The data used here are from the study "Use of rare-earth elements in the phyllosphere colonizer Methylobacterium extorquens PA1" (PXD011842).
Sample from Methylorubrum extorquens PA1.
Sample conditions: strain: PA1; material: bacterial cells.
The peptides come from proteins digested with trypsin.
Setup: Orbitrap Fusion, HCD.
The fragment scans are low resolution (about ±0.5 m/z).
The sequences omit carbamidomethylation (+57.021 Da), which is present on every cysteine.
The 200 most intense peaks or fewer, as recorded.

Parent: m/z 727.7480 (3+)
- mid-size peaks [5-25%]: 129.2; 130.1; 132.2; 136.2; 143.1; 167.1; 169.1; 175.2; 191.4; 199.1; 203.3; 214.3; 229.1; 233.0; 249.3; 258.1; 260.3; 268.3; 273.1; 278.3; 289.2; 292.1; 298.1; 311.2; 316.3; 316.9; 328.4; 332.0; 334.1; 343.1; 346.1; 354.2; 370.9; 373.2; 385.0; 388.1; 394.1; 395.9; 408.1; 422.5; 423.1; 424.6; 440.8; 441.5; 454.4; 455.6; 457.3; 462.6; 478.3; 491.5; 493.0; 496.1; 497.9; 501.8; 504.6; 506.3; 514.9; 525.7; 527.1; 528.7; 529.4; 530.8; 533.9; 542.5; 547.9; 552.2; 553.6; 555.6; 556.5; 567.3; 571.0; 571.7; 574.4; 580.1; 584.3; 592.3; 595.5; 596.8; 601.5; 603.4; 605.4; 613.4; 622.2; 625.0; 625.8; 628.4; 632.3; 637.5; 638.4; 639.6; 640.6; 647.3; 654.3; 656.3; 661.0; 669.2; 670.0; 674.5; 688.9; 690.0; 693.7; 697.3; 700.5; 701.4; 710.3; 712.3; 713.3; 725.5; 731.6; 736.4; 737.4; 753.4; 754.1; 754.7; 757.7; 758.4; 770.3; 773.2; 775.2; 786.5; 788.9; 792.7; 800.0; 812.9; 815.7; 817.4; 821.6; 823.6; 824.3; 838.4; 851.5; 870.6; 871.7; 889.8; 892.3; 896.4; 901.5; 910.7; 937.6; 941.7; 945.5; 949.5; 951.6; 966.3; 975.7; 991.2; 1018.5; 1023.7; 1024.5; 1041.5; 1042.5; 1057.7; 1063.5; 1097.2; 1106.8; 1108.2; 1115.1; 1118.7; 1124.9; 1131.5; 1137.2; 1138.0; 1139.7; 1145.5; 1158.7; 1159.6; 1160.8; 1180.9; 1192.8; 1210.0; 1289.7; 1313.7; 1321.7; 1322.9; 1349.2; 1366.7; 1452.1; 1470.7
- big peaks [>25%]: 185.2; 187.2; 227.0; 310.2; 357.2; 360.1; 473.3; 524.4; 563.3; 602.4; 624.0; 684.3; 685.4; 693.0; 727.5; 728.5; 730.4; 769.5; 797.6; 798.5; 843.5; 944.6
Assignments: [(175.2, "y1"), (289.2, "y2"), (360.1, "y3"), (473.3, "y4"), (602.4, "y5"), (730.4, "y6"), (843.5, "y7"), (944.6, "y8"), (1057.7, "y9"), (529.4, "y9²⁺"), (1158.7, "y10"), (580.1, "y10²⁺"), (693.0, "y12²⁺"), (800.0, "y14²⁺"), (797.6, "b7"), (1023.7, "b9"), (563.3, "b10²⁺"), (185.2, "a2 or b3²⁺"), (603.4, "y5 M+1"), (798.5, "b7 M+1"), (945.5, "y8 M+1"), (1159.6, "y10 M+1")]
Likeliest peptide: IVRDVTIPETITIQELANR
Conf.: 0.99
Next best: none close
Monoisotopic mass: 2180.2165 Da
Matched intensity: 26%
Source protein: Translation initiation factor IF-2 (infB, A0A2N9AQR3)
Neutral mass: 2180.222 Da
Residues the ladder does not order: I1-V5, T6-I7, P8-E9